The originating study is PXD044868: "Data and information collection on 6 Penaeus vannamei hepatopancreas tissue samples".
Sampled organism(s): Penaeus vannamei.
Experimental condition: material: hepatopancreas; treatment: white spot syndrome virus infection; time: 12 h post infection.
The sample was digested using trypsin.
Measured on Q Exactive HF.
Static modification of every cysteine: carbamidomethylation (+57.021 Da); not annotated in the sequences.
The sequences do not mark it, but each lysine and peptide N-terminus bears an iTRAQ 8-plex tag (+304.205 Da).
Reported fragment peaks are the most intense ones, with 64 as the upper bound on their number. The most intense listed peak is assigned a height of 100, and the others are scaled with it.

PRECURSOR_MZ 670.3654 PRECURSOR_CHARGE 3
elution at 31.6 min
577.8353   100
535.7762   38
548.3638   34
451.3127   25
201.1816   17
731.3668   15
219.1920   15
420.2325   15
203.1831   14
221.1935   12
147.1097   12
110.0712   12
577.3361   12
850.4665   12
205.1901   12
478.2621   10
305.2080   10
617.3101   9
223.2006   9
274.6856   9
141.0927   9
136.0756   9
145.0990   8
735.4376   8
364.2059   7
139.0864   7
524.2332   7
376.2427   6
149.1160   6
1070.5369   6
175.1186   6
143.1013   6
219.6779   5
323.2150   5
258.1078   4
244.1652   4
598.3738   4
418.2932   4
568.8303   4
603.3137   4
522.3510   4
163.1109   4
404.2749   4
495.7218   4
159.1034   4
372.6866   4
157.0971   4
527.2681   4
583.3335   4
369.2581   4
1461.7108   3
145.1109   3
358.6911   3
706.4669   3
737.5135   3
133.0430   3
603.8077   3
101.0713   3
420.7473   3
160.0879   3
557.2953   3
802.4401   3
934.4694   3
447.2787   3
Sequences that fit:
  RHEIDDYLDPK [0.99]
Formula: C75[13C]14H141N23[15N]2O27 | Calculated mass: 2008.0839 Da | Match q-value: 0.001 | Protein: Ectonucleotide pyrophosphatase/phosphodiesterase family member 6 (C7M84_002688, A0A3R7QUA1) | Measured neutral mass: 2008.074 Da
Annotation:
577.8353   100 n/a
535.7762   38 b6 2+
548.3638   34 y2
451.3127   25 y1
201.1816   17 n/a
731.3668   15 b9 2+
219.1920   15 n/a
420.2325   15 n/a
203.1831   14 n/a
221.1935   12 n/a
147.1097   12 n/a
110.0712   12 imm(H)
577.3361   12 n/a
850.4665   12 n/a
205.1901   12 n/a
478.2621   10 b5 2+
305.2080   10 whole tag
617.3101   9 b7 2+
223.2006   9 n/a
274.6856   9 y2 2+
141.0927   9 n/a
136.0756   9 imm(Y)
145.0990   8 n/a
735.4376   8 n/a
364.2059   7 b3 2+
139.0864   7 n/a
524.2332   7 n/a
376.2427   6 n/a
149.1160   6 n/a
1070.5369   6 b6
175.1186   6 n/a
143.1013   6 n/a
219.6779   5 n/a
323.2150   5 n/a
258.1078   4 n/a
244.1652   4 n/a
598.3738   4 b2
418.2932   4 n/a
568.8303   4 n/a
603.3137   4 n/a
522.3510   4 n/a
163.1109   4 n/a
404.2749   4 n/a
495.7218   4 n/a
159.1034   4 n/a
372.6866   4 n/a
157.0971   4 n/a
527.2681   4 b6-NH3 2+
583.3335   4 n/a
369.2581   4 n/a
1461.7108   3 b9
145.1109   3 n/a
358.6911   3 n/a
706.4669   3 n/a
737.5135   3 n/a
133.0430   3 n/a
603.8077   3 n/a
101.0713   3 n/a
420.7473   3 b4 2+
160.0879   3 n/a
557.2953   3 n/a
802.4401   3 n/a
934.4694   3 n/a
447.2787   3 n/a